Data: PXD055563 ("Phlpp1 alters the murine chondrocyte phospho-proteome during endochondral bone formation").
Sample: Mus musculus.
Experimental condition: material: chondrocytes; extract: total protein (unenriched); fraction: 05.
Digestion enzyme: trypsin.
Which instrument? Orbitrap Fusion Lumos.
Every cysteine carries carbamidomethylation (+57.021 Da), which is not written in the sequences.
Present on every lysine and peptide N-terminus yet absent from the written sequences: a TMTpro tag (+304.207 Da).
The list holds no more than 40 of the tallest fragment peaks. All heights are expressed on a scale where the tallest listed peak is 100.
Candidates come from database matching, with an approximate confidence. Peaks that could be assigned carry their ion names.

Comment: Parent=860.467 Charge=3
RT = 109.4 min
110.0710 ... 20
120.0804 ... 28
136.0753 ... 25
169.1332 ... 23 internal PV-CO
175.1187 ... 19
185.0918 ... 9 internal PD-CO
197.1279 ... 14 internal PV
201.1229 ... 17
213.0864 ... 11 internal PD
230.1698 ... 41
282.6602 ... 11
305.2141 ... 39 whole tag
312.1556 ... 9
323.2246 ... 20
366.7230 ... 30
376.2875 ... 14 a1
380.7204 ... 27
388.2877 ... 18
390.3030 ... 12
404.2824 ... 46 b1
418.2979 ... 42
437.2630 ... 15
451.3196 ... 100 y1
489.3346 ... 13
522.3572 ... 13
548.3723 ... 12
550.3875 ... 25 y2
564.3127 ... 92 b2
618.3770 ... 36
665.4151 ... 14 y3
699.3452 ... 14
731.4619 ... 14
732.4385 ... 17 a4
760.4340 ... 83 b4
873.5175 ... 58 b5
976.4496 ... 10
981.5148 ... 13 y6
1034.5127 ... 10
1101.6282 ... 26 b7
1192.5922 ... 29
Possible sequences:
1. VCPVLIDLTAPDSNDDVK - 99%
Explained intensity: 55%
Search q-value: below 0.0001
Protein: Serine/threonine-protein phosphatase 4 regulatory subunit 1 (Ppp4r1, Q8K2V1)
Species: Mus musculus